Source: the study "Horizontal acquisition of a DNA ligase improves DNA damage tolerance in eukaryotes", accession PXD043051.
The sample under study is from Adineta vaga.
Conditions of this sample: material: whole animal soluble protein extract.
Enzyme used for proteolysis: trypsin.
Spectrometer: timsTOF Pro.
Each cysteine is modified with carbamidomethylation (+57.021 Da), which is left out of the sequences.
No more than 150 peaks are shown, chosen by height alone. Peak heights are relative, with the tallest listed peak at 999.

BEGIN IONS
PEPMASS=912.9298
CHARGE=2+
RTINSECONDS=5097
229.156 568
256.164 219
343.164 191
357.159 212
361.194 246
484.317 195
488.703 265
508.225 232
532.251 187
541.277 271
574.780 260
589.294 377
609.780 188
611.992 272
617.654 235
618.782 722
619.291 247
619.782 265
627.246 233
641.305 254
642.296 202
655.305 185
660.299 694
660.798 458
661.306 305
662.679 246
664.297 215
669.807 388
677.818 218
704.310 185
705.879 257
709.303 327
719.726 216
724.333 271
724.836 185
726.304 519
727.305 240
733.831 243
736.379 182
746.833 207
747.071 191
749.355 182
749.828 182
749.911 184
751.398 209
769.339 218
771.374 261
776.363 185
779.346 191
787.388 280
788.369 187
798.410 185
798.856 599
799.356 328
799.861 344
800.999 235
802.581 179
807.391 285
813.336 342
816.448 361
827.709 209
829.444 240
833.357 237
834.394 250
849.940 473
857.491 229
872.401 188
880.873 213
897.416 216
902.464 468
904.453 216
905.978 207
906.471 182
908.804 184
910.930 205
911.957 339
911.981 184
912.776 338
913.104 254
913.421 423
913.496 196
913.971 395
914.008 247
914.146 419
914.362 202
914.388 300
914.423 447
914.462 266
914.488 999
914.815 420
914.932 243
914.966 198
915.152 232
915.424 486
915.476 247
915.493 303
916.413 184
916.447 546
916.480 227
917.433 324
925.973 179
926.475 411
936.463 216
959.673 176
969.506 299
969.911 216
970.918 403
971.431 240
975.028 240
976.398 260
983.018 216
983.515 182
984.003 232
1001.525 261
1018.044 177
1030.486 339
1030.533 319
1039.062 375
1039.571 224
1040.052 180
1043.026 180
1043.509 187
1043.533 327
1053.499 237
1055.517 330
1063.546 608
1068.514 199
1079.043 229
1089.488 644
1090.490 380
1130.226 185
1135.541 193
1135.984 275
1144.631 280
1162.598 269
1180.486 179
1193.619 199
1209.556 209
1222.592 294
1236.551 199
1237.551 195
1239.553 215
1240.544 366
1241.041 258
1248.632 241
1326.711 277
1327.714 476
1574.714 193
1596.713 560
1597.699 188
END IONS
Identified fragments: y(2) +PL 229.156; y(5) +TQM 589.294; y(6) +F 736.379; b(6) 627.246; b(7) +V 726.304; b(8) +S 813.336; b(9) +Y 976.398; b(9)++ 488.703; b(10) +L 1089.488; b(11) +F 1236.551; b(11)++ 618.782; b(14) +TQM 1596.713; b(14)++ 798.856; b(11)-H2O++ 609.780; b(12)-H2O++ 660.299; b(13)-H2O++ 724.333; internal QMP 357.159; internal FTQM 508.225; b(12)-H2O++ 13C 660.798; b(13)-H2O++ 13C 724.836; b(7) 13C 727.305; b(14)++ 13C 799.356; b(14)++ 13C2 799.861; b(10) 13C 1090.490; b(11) 13C 1237.551
Peptide candidates:
1. THN[+0.9840]GESVSYLFTQMPL (prob. 45%)
Observed mass: 1823.845 Da